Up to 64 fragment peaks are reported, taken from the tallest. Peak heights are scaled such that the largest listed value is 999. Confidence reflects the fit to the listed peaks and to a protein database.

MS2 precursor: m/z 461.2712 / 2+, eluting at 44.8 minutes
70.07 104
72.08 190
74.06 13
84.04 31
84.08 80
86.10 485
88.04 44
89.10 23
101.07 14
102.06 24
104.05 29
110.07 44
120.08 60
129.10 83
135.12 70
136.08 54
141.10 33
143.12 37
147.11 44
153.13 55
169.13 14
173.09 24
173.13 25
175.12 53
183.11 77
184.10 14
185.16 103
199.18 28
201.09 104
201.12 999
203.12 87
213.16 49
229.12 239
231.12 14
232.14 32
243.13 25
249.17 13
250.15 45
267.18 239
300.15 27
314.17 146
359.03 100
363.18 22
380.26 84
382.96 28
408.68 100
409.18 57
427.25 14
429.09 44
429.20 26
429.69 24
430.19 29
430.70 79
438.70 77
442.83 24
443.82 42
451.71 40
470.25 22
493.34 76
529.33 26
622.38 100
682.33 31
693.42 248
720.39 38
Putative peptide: DLAELINK(+6)
Chance of being right: 99%
Modifications: a heavy SILAC label on K8
Precursor mass error: +0.5 ppm
Explained intensity: 60%
Cleavages seen: 6 of 7
Protein: Protein-tyrosine kinase 2-beta (Ptk2b, Q9QVP9)
Residues: 949-956
Organism: Mus musculus
Residues whose order the peaks leave open: D1-L2
Peak labels: 201.12 = a2, 86.10 = Imm-L/I, 693.42 = y6, 267.18 = y2, 229.12 = b2, 314.17 = int(LAE), 201.09 = int(AE), 622.38 = y5, 380.26 = y3, 493.34 = y4, 135.12 = y1-H2O, 153.13 = y1, 250.15 = y2-NH3, 88.04 = a1, 84.04 = Imm-E-H2O, 300.15 = b3, 429.20 = b4, 243.13 = int(EL), 173.09 = int(AE-CO), 102.06 = Imm-E, 427.25 = int(LAEL), 249.17 = y2-H2O

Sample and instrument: Sampled organism(s): Mus musculus. The sample: medium: heavy lysine (13C6-lysine) diet. Digested with trypsin. Setup: Q Exactive, HCD.